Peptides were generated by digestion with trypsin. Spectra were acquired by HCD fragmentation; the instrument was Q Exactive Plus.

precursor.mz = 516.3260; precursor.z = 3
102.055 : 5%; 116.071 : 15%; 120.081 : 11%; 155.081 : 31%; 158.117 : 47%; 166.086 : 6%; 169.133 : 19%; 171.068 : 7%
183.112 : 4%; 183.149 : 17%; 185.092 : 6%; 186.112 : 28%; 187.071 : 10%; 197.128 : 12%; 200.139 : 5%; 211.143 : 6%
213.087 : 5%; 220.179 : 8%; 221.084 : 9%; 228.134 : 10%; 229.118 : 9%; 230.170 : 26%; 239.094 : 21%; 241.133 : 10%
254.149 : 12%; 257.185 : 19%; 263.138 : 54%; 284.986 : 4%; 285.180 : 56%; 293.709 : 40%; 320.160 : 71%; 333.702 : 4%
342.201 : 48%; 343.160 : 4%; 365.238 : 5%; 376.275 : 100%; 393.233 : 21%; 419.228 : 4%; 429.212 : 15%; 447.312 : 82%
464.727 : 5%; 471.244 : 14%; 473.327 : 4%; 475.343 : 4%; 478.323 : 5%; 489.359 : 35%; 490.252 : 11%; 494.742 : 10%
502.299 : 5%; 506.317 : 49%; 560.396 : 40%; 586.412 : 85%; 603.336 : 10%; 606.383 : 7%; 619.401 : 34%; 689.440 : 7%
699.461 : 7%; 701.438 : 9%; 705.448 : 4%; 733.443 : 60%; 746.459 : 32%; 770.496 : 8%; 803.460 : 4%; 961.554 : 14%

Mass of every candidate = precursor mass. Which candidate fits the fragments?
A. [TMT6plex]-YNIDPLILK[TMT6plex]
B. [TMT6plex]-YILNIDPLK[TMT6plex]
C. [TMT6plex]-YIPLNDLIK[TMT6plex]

The peptide is [TMT6plex]-YILNIDPLK[TMT6plex] (B).

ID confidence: confident
Assigned peaks: tag ion 230.170 | y3++ 293.709 | internal-NID 343.160 | a1 365.238 | y1 376.275 | b1 393.233 | a2 478.323 | y2 489.359 | b2 506.317 | y3 586.412 | b3 619.401 | y4 701.438 | a4 705.448 | b4 733.443 | b6 961.554